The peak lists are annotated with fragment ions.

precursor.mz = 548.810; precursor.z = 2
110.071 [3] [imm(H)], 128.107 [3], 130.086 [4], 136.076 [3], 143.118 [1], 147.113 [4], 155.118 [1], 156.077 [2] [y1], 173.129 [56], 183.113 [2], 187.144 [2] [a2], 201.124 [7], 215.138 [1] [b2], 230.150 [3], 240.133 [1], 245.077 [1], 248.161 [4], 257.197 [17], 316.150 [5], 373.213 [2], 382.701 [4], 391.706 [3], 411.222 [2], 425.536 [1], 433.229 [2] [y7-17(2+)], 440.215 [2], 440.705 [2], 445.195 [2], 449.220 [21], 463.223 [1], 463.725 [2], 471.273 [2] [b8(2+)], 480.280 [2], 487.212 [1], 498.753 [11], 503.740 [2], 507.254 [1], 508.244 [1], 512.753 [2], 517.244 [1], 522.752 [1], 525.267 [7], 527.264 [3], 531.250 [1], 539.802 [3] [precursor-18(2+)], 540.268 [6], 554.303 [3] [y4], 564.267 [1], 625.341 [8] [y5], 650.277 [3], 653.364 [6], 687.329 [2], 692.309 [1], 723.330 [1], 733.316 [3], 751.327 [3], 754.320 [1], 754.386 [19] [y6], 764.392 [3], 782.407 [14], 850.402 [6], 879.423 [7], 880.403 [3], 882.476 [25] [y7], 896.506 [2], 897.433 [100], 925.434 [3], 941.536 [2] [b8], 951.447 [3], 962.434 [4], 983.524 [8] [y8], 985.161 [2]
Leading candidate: LTKEAIREH
Confidence: 0.99
Mods: none; Formula: C47H81N15O15; Calculated monoisotopic mass: 1095.6037 Da; Matched intensity: 18%; Backbone bonds with an ion: 6 of 8; Taxon: Homo sapiens; Neutral mass: 1095.605 Da; Order taken from the database: I6-E8
Likely co-fragmented peptide: TVDEKNYTK (2+), giving 147.113 y1, 201.124 b2, 248.161 y2, 316.150 b3, 411.222 y3, 445.195 b4, 525.267 y4, 653.364 y5, 687.329 b6, 782.407 y6, 897.433 y7

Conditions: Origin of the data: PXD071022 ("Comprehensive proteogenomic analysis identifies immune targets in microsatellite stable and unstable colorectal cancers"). Sample origin: Homo sapiens. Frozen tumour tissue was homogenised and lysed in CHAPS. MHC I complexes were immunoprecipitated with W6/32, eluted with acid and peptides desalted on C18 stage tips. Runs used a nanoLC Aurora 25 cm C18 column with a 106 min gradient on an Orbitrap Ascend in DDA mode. The sample: material: primary tumor tissue (colon); clinical group: colorectal adenocarcinoma; extract: HLA class I peptides (W6/32 immunoprecipitation). Data were acquired on peptides that had not been treated with a protease. Instrument of acquisition: Orbitrap Ascend.